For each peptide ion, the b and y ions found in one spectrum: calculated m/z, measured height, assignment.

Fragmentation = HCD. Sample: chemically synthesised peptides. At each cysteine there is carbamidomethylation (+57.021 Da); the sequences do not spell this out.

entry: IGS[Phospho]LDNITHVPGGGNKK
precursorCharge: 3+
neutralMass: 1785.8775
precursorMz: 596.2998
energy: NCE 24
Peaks
147.113	80 y1
171.113	120 b2
329.188	290 y7^2
338.111	60 b3
378.722	50 y8^2
447.251	60 y9^2
497.775	70 y10^2
516.232	280 b9^2
560.315	60 y6
565.766	510 b10^2
611.339	160 y12^2
657.368	1000 y7
668.852	350 y13^2
725.394	130 y14^2
808.893	210 y15^2
820.893	60 b16^2
837.404	590 y16^2
1031.456	60 b9
1130.524	50 b10

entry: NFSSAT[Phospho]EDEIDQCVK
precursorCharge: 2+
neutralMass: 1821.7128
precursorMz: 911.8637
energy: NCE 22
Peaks
147.113	250 y1
246.181	70 y2
262.119	760 b2
349.151	200 b3
406.212	230 y3
507.220	150 b5
534.270	320 y4
649.297	1000 y5
762.381	290 y6
781.308	550 y13^2
817.276	170 b7
854.842	360 y14^2
891.424	300 y7
932.303	150 b8
1006.451	610 y8
1061.346	160 b9
1135.494	310 y9
1174.430	210 b10
1316.508	190 y10
1387.545	120 y11
1417.516	90 b12
1474.577	230 y12
1561.609	260 y13

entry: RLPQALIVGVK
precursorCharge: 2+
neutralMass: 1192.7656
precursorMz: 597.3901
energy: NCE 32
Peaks
147.113	730 y1
246.181	220 y2
270.192	80 b2
283.674	110 b5^2
303.203	560 y3
340.216	250 b6^2
396.758	300 b7^2
402.271	380 y4
446.292	120 b8^2
462.797	50 y9^2
474.803	150 b9^2
495.304	50 b4
515.355	100 y5
524.337	20 b10^2
566.341	270 b5
628.439	20 y6
679.425	700 b6
699.476	30 y7
792.509	790 b7
891.577	430 b8
924.588	110 y9
948.599	1000 b9
1037.672	50 y10
1047.667	490 b10

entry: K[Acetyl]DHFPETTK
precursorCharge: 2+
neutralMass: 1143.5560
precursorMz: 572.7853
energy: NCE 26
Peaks
147.113	440 y1
248.160	340 y2
286.140	320 b2
349.208	370 y3
423.199	380 b3
430.219	870 y7^2
487.733	120 y8^2
570.267	780 b4
575.304	1000 y5
722.372	510 y6
796.362	370 b6
859.431	410 y7
897.410	250 b7
974.458	130 y8
998.458	240 b8

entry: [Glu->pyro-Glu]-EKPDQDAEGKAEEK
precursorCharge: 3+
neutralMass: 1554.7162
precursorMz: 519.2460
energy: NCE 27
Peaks
147.113	60 y1
240.134	430 b2
276.155	120 y2
331.179	150 y6^2
337.187	20 b3
348.153	30 b6^2
395.701	10 y7^2
405.198	10 y3
431.219	150 y8^2
452.214	60 b4
476.235	60 y4
488.733	30 y9^2
552.762	90 y10^2
576.270	20 b11^2
580.273	20 b5
604.330	10 y5
610.276	80 y11^2
640.791	130 b12^2
658.802	1000 y12^2
661.352	90 y6
695.299	110 b6
705.313	40 b13^2
766.337	40 b7
790.394	40 y7
861.431	10 y8
895.379	40 b8
952.401	10 b9
976.458	10 y9

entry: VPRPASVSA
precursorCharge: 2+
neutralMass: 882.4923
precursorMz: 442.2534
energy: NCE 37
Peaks
177.087	950 y2
197.128	30 b2
261.163	10 b5^2
304.679	50 b6^2
353.230	200 b3
521.319	110 b5
531.277	10 y6
608.352	1000 b6
687.378	40 y7
707.420	410 b7
784.431	200 y8
794.452	60 b8

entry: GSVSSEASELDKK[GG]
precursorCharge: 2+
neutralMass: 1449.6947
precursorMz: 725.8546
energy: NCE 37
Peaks
145.061	110 b2
244.129	370 b3
261.156	470 y1
331.161	160 b4
389.251	1000 y2
418.193	10 b5
504.278	700 y3
547.236	10 b6
617.362	430 y4
618.273	10 b7
746.404	190 y5
833.436	530 y6
904.473	450 y7
947.432	20 b10
1033.516	150 y8
1120.548	240 y9
1190.554	20 b12
1207.580	280 y10

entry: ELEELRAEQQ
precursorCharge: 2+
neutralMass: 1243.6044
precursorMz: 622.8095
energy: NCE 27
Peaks
147.076	840 y1
243.134	330 b2
275.135	180 y2
372.177	140 b3
404.178	30 y3
475.215	60 y4
501.219	70 b4
501.746	40 y8^2
549.775	30 b9^2
558.288	30 y9^2
631.316	470 y5
744.400	440 y6
770.404	130 b6
841.441	90 b7
873.442	600 y7
970.484	430 b8
1002.485	1000 y8
1098.543	500 b9
1115.569	30 y9